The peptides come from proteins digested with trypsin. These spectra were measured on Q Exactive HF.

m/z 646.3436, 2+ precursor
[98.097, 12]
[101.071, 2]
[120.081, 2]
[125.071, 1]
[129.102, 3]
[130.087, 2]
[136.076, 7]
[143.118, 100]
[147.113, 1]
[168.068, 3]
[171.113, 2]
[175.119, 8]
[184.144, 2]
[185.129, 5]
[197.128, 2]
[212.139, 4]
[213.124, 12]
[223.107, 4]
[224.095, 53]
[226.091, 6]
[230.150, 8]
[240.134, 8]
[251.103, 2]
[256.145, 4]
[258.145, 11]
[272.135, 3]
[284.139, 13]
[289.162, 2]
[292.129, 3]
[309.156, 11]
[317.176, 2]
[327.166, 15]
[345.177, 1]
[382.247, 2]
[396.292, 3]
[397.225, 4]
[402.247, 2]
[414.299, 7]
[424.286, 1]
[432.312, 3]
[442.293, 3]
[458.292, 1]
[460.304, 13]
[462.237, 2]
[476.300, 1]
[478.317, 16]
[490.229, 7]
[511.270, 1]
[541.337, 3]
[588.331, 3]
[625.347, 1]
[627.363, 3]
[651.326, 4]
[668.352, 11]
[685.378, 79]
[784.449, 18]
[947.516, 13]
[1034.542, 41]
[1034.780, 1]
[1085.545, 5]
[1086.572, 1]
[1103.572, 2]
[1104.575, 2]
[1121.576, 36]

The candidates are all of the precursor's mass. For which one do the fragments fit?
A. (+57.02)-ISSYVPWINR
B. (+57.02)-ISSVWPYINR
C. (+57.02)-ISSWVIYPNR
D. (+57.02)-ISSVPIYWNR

(+57.02)-ISSYVPWINR, listed as A.

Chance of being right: 0.85
Matched peaks: [(175.119, "y1"), (289.162, "y2"), (402.247, "y3"), (588.331, "y4"), (685.378, "y5"), (784.449, "y6"), (947.516, "y7"), (1034.542, "y8"), (1121.576, "y9"), (171.113, "b1"), (258.145, "b2"), (345.177, "b3"), (272.135, "y2-NH3"), (668.352, "y5-NH3"), (1103.572, "y9-H2O"), (240.134, "b2-H2O"), (327.166, "b3-H2O"), (490.229, "b4-H2O"), (143.118, "a1"), (230.150, "a2"), (197.128, "int VP"), (223.107, "int SY-CO"), (251.103, "int SY"), (256.145, "int PW-CO"), (284.139, "int PW"), (397.225, "int PWI"), (511.270, "int PWIN"), (136.076, "immonium Y"), (1104.575, "y9-H2O 13C")]